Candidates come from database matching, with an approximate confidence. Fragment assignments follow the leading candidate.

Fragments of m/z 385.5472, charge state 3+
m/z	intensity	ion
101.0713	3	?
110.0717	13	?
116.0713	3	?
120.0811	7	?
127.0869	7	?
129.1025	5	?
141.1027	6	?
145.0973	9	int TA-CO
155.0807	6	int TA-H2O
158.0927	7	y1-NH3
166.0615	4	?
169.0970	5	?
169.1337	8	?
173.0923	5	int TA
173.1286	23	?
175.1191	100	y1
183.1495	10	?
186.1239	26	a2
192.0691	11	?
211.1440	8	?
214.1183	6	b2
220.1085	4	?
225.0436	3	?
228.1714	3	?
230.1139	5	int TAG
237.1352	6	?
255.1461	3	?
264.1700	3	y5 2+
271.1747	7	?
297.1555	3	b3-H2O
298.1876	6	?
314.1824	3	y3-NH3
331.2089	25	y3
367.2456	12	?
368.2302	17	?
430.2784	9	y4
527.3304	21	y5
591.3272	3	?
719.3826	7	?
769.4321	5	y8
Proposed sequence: NVTAGANPVGVR
Posterior probability: 99%
Close rivals: none in contention
Chemical formula: C48H83N17O16
Monoisotopic mass: 1153.6204 Da
Explained intensity: 56%
Bond coverage: 6 of 11
Residues the ladder does not order: N1-V2, T3-A4, G5-N7, G10-V11

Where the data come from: Biological source: Bacillus subtilis subsp. subtilis str. 168. Sample details: strain: 168. Digested with trypsin. Spectrometer: Q Exactive.